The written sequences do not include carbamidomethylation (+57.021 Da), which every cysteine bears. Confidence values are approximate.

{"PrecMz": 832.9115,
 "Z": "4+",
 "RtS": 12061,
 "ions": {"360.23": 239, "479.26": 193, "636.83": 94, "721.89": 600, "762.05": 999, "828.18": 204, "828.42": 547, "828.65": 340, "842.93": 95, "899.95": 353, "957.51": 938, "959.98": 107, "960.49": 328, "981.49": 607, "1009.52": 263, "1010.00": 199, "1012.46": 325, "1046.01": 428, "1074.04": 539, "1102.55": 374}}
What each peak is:
- 360.23: y_3 +GKR
- 957.51: y_9
- 479.26: y_9(2+)
- 636.83: y_12(2+) +TVD
- 721.89: y_14(2+) +GI
- 842.93: y_16(2+) +NQ
- 899.95: y_17(2+) +N
- 981.49: y_18(2+) +Y
- 1046.01: y_19(2+) +E
- 1102.55: y_20(2+) +L
- 1012.46: b_9
- 828.42: precursor-H2O(4+)
- 828.65: precursor-NH3(4+)
Shortlist:
1. SLMQFYGNALLEYNNQGITVDPAKADDGKR: probable, 90%
Modified residues: none | Precursor mass error: -0.7 ppm | Intensity explained: 66% | Bonds covered: 10 of 29 | Neutral mass: 3327.617 Da

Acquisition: The origin of the sample is Pseudomonas putida KT2440. Sample details: strain: PaW85 (KT2440 isogenic); material: whole cells; genotype: wild type; medium: M9 glucose + casamino acids; time: mid-log phase. The digesting enzyme was trypsin. What were the spectra measured on? LTQ Orbitrap XL.